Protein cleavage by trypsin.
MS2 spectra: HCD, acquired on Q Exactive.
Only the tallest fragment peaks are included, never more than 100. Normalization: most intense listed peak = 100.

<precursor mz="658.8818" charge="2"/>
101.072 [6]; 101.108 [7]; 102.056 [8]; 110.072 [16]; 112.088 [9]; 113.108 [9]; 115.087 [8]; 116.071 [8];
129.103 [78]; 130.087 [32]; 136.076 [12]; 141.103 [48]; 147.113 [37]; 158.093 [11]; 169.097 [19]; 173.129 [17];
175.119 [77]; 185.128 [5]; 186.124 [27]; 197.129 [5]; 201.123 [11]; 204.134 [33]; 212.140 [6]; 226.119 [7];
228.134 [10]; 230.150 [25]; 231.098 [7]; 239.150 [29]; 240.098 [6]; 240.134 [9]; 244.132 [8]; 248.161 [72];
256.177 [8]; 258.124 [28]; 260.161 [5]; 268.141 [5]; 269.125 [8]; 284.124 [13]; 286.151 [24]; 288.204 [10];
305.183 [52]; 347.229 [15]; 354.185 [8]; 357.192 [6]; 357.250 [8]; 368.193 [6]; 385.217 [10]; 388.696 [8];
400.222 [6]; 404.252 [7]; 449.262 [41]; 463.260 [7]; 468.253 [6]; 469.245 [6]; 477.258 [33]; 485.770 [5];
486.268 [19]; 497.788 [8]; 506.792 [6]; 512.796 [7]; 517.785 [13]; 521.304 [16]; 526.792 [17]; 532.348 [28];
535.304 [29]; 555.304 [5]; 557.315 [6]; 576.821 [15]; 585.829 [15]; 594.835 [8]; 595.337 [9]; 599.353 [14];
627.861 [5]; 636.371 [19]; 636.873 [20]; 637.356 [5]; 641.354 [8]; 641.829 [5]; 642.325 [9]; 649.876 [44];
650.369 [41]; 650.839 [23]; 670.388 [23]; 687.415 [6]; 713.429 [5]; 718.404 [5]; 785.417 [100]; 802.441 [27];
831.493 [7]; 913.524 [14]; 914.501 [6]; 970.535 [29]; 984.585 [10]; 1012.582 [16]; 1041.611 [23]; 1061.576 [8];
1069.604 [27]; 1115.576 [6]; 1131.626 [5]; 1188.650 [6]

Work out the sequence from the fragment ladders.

With m/z 658.8818 and charge 2+, the precursor has a neutral mass of 1315.749 Da.

The y ions, taken from the C-terminus, build up from water plus a proton (19.018):
y1 147.113: +128.095 = K
y2 248.161: +101.048 = T
y3 347.229: +99.068 = V
y4 532.348: +185.119 = K(+57.02)
y6 718.404: +186.056 = possibly A + D, or E + G
y7 831.493: +113.089 = L/I
y9 1061.576: +230.083 = possibly E + T
What is left from the last y ion to MH+: 255.18 = possibly R + V

b ions read from the N-terminal end; the starting point is a proton (1.007):
b2 256.177: +255.170 = possibly R + V
b4 486.268: +230.091 = possibly E + T, or M + V
b5 599.353: +113.085 = L/I
b6 670.388: +71.035 = A
b7 785.417: +115.029 = D
b8 970.535: +185.118 = K(+57.02)
b9 1069.604: +99.069 = V
Final b -> MH+ less water: 229.14 = possibly K + T

That gives [gap 255.170][gap 230.091]LADK(cam)VTK; these steps do not settle the rest. Mass does not tell L from I, so L stands for either.

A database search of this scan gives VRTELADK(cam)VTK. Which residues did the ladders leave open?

- VR: calculated 255.170, observed 255.170
- TE: calculated 230.090, observed 230.091
Calculated mass 1315.746 Da; observed 1315.749 Da.

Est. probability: 0.90
Ions assigned: 785.42 (b7) | 129.10 (y1-H2O) | 248.16 (y2) | 649.88 (p-H2O^2) | 650.37 (p-NH3^2) | 147.11 (y1) | 477.26 (b8-NH3^2) | 130.09 (y1-NH3) | 970.54 (b8) | 239.15 (b2-NH3) | 535.30 (b9^2) | 532.35 (y4) | 1069.60 (b9) | 230.15 (y2-H2O) | 1041.61 (a9) | 670.39 (b6) | 486.27 (b4) | 173.13 (int. VT-CO) | 526.79 (b9-NH3^2) | 576.82 (b10-H2O^2) | 585.83 (b10^2) | 347.23 (y3) | 599.35 (b5) | 201.12 (int. VT) | 112.09 (immonium R-NH3) | 102.06 (immonium E) | 256.18 (b2) | 1061.58 (y9) | 831.49 (y7) | 231.10 (int. TE) | 101.11 (immonium K) | 400.22 (int. DK(cam)V) | 468.25 (b4-H2O) | 469.25 (b4-NH3) | 185.13 (int. LA) | 718.40 (y6) | 485.77 (b8^2)